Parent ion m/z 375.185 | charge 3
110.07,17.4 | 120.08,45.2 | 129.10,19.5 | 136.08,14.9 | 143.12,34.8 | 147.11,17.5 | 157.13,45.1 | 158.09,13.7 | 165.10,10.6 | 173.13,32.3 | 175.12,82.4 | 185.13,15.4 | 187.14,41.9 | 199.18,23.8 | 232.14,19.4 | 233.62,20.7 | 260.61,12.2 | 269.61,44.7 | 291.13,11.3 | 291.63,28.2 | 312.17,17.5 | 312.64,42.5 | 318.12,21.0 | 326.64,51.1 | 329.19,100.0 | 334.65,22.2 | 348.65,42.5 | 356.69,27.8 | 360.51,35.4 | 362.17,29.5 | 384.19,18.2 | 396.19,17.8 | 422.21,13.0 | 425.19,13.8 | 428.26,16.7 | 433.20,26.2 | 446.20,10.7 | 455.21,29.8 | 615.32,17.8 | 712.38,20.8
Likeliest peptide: TITLDNVPGR and a calcium ion in place of two protons (+37.947 Da), position not fixed by the fragments, 0.90
Annotation: 158.09 [y1-NH3]; 165.10 [y3^2]; 175.12 [y1]; 187.14 [a2]; 232.14 [y2]; 312.17 [y3-NH3]; 329.19 [y3]; 428.26 [y4]; 446.20 [y8-H2O^2]; 455.21 [y8^2]

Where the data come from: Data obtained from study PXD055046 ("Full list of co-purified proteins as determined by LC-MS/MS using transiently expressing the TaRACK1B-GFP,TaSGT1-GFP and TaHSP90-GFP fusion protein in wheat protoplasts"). The sample material stems from Triticum aestivum. Experimental condition: material: protoplasts; genotype: transient expression of TaSGT1-GFP; treatment: bait TaSGT1-GFP; time: 16 h after transfection; extract: immunoprecipitation eluate. Protein cleavage by trypsin. Peptide fragmentation: HCD.